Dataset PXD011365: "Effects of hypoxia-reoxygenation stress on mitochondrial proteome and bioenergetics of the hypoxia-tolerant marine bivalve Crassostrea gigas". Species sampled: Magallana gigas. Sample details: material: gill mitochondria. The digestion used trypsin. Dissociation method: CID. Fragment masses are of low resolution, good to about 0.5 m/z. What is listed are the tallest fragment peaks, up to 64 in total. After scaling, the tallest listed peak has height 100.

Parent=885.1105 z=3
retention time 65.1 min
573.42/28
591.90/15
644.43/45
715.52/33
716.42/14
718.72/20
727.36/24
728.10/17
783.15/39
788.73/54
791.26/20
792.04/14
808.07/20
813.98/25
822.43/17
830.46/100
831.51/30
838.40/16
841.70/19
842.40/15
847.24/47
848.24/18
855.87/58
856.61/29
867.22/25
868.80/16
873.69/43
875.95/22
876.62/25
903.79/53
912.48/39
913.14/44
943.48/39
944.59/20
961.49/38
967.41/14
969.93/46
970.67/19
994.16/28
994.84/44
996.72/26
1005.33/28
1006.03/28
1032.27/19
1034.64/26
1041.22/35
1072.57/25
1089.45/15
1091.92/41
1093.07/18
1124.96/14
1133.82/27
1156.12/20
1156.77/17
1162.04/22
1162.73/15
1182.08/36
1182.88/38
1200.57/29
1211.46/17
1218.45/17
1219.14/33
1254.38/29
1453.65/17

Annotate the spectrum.
| m/z | ion |
|---|---|
| 573.42 | y6 |
| 644.43 | y7 |
| 715.52 | y8 |
| 830.46 | y9 |
| 943.48 | y10 |
| 1072.57 | y11 |
| 1200.57 | y12 |
| 783.15 | y15 2+ |
| 847.24 | y16 2+ |
| 903.79 | y17 2+ |
| 1034.64 | y19 2+ |
| 1091.92 | y20 2+ |
| 1156.12 | y21 2+ |
| 813.98 | y22 3+ |
| 1089.45 | b9 |
| 1453.65 | b12 |
| 727.36 | b12 2+ |
| 791.26 | b13 2+ |
| 855.87 | b14 2+ |
| 912.48 | b15 2+ |
| 969.93 | b16 2+ |
| 1041.22 | b18 2+ |
| 1133.82 | b20 2+ |
| 1162.04 | b21 2+ |
| 1254.38 | b23 2+ |
| 996.72 | b17-H2O 2+ |
| 716.42 | y8 13C |
| 831.51 | y9 13C |
| 944.59 | y10 13C |

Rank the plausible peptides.
LTQENFDLQHQVQELDAANAGLAK (near certain)

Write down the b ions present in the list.
b9, b12, b13, b14, b15, b16, b18, b20, b21 and b23.

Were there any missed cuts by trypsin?
No missed cleavages.

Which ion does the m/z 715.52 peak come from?
Ion y8 is the peak at m/z 715.52: the last 8 residues (AANAGLAK), charge 1+.

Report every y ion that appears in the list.
y6, y7, y8, y9, y10, y11, y12, y15, y16, y17, y19, y20, y21 and y22.